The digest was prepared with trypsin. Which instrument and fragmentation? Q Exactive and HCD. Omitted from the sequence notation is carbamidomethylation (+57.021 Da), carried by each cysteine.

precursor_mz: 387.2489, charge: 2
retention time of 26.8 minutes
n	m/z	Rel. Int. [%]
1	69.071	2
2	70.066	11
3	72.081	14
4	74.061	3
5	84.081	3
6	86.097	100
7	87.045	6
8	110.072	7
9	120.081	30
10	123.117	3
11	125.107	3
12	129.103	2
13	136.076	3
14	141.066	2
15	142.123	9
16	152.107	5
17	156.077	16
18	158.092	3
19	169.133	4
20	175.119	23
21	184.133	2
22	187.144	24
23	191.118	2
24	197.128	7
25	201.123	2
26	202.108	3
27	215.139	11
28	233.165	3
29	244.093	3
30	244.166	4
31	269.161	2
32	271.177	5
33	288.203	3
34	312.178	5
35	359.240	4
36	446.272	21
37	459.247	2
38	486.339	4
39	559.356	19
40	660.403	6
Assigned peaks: {"y1 +R": 175.119, "y2 +L": 288.203, "y3 +A": 359.240, "y4 +S": 446.272, "y5 +I": 559.356, "y6 +T": 660.403, "b2 +LT": 215.139, "y1-NH3": 158.092, "y2-NH3": 271.177, "b2-H2O": 197.128, "a2": 187.144, "int IS": 201.123, "immonium T": 74.061, "immonium L/I": 86.097}
Shortlist:
1) LTISALR	almost certain, 99%
Mods: none; Formula: C34H64N10O10; Cleavages seen: 6 of 6; Observed mass: 772.483 Da; Order not shown by the fragments: none